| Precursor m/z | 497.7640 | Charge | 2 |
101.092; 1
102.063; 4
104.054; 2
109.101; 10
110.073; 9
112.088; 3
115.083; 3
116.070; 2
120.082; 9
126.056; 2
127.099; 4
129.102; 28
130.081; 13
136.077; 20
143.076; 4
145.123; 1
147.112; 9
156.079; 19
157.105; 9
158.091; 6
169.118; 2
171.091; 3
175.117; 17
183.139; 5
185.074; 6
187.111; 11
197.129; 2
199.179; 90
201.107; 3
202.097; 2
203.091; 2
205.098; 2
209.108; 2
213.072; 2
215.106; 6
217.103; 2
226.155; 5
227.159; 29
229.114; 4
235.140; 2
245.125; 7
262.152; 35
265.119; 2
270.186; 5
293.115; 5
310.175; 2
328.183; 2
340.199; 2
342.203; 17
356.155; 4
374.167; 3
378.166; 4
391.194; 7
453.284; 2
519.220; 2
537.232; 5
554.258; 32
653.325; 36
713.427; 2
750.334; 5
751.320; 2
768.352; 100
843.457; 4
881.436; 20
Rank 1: LLDVYESR [0.99]
Chemical formula: C44H71N11O15; Precursor mass error: +0.3 ppm; Observed mass: 993.513 Da
Peak labels: 175.12 y1 | 262.15 y2 | 391.19 y3 | 554.26 y4 | 653.33 y5 | 768.35 y6 | 881.44 y7 | 342.20 b3 | 158.09 y1-NH3 | 245.13 y2-NH3 | 374.17 y3-NH3 | 537.23 y4-NH3 | 751.32 y6-NH3 | 199.18 a2 | 265.12 internal-YE-CO | 293.12 internal-YE | 378.17 internal-DVY | 112.09 immonium R-NH3 | 136.08 immonium Y

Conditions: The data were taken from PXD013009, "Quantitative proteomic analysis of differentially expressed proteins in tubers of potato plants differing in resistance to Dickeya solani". Sampled organism(s): Solanum tuberosum. Enzyme: trypsin. These spectra were measured on Q Exactive.